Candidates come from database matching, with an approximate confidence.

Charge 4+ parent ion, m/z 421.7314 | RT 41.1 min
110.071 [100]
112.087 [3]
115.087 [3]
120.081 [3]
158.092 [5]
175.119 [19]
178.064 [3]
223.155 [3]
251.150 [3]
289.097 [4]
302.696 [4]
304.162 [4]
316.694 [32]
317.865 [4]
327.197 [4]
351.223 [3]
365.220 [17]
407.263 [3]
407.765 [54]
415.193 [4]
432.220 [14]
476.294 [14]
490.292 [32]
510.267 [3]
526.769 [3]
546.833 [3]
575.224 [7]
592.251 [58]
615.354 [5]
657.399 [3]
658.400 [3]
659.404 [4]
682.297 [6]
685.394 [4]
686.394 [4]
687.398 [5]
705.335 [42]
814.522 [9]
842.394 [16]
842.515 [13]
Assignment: (+304.21)-RGNPLHLC(+57.02)QER, probability 0.99
PTMs: a TMTpro tag on the N-terminus and carbamidomethylation on C8 | Elemental formula: C64[13C]7H119N23[15N]2O20S | Calculated mass: 1682.8959 Da | Mass error: +0.3 ppm | Share of listed intensity explained: 77% | Backbone bonds with an ion: 8 of 10 | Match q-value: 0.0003 | Source protein: E3 ubiquitin-protein ligase UBR2 (Ubr2, Q6WKZ8)
Ion assignments:
- immonium H, 110.07
- y4, 592.25
- y5, 705.34
- b3++, 316.69
- b6++, 490.29
- y1, 175.12
- b4++, 365.22
- y6, 842.39
- y3, 432.22
- b5, 842.52
- a5, 814.52
- y4-NH3, 575.22
- b3-NH3, 615.35
- y1-NH3, 158.09
- y3-NH3, 415.19
- y2, 304.16
- internal-C(+57.02)Q, 289.10
- b6+++, 327.20
- immonium R-NH3, 112.09
- y8++, 526.77
- b7++, 546.83
- internal-LH, 251.15
- internal-LH-CO, 223.16

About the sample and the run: Species in the dataset: Acyrthosiphon pisum and Mus musculus. Carbonate membrane enrichment, NEM blocking of free cysteines, Lys-C/trypsin digestion, TMTpro labelling, SDC acid precipitation, DTT de-palmitoylation and iodoacetamide alkylation, high-pH RP fractionation into 20 fractions; nanoLC C18, Orbitrap Exploris 480, HCD. Sample conditions: material: tissue membrane protein fraction (pooled TMT mix of six tissues); tmt channels: kidney, heart, brain, liver, brown adipose tissue, white adipose tissue (2 replicates each), tissue mixture; extract: SDC-ACE enriched de-palmitoylated peptides; method: TMTpro labelling, high pH RP fractionation, Orbitrap Exploris 480, HCD; fraction: high pH fraction 05. Proteins were cut into peptides with trypsin. The experiment used HCD for fragmentation.